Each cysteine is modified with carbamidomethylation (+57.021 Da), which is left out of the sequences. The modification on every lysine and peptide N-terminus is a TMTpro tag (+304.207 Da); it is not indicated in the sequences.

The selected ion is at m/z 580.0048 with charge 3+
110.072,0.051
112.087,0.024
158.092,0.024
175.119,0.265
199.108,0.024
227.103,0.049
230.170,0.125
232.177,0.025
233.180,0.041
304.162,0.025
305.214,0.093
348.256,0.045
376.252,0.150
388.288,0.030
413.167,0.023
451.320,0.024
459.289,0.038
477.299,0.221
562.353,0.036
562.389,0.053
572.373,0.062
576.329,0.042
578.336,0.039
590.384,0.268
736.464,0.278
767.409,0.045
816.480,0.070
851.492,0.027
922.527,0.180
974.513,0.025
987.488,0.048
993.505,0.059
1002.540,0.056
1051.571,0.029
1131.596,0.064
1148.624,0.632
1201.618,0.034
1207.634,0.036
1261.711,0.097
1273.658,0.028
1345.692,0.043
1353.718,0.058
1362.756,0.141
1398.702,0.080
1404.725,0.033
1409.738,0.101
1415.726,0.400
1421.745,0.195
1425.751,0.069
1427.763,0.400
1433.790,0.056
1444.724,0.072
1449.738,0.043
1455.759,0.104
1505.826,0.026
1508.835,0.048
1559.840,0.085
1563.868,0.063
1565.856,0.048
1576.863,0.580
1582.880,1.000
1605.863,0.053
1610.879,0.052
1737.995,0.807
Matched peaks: [(1737.995, "parent+"), (1148.624, "y7+"), (736.464, "y3+"), (590.384, "b3+"), (175.119, "y1+"), (477.299, "b2+"), (922.527, "y5+"), (376.252, "b1+"), (1362.756, "y9+"), (1261.711, "y8+"), (305.214, "intact tag"), (816.480, "b5+"), (1131.596, "y7-NH3+"), (572.373, "b3-H2O+"), (1002.540, "b7+"), (562.389, "a3+"), (348.256, "a1+"), (459.289, "b2-H2O+"), (1051.571, "y6+"), (851.492, "y4+"), (304.162, "y2+"), (974.513, "internal PEADKE"), (158.092, "y1-NH3+"), (112.087, "imm. R-NH3"), (413.167, "internal PEAD")]
Candidate sequences:
#1 ATLPEADKER [0.99]
Mods: only the fixed ones; Molecular formula: C63[13C]14H130N16[15N]4O24; Theoretical neutral mass: 1736.9918 Da; Matched intensity: 46%; Bonds covered: 9 of 9; Precursor neutral mass: 1736.993 Da

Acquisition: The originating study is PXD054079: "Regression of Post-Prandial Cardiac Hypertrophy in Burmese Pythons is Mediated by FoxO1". This one is from Python bivittatus. Sample details: material: heart ventricle tissue; mixed: pooled feeding timepoints (TMT multiplex). Protease used: trypsin. Acquired on Q Exactive HF-X. The peak lists were processed by MaxQuant, which moves fragments of known charge to their 1+ m/z.